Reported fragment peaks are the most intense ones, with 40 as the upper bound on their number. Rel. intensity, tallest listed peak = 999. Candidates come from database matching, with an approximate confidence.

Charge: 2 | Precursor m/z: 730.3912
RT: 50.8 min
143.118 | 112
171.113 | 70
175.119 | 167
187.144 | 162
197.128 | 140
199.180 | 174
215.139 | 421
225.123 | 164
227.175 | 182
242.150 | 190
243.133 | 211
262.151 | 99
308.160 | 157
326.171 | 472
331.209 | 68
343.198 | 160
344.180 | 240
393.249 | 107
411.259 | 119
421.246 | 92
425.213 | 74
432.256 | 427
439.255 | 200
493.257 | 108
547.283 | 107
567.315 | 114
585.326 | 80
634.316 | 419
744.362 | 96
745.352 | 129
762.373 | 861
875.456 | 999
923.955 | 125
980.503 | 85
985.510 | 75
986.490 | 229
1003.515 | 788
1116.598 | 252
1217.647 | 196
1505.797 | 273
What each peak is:
175.119  y1
215.139  a2
225.123  b2-H2O
242.150  int LQ
243.133  b2
326.171  b3-H2O
331.209  y3
343.198  int TLQ
344.180  b3
432.256  y4
439.255  b4-H2O
493.257  y9-H2O++
547.283  y5
567.315  b5-H2O
585.326  b5
634.316  y6
744.362  y7-H2O
745.352  y7-NH3
762.373  y7
875.456  y8
985.510  y9-H2O
986.490  y9-NH3
1003.515  y9
1116.598  y10
1217.647  y11
Matches:
* ELTLQIQSDTGVR (99%)
Elemental formula: C61H106N18O23
Calculated mass: 1458.7678 Da
Cleavages seen: 10 of 12
Protein: Serine hydroxymethyltransferase, cytosolic (SHMT1, P34896)
Position in protein: 430-442
Taxon: Homo sapiens
Order taken from the database: E1-L2, G11-V12

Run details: Sample: Homo sapiens. Fragmentation technique: HCD.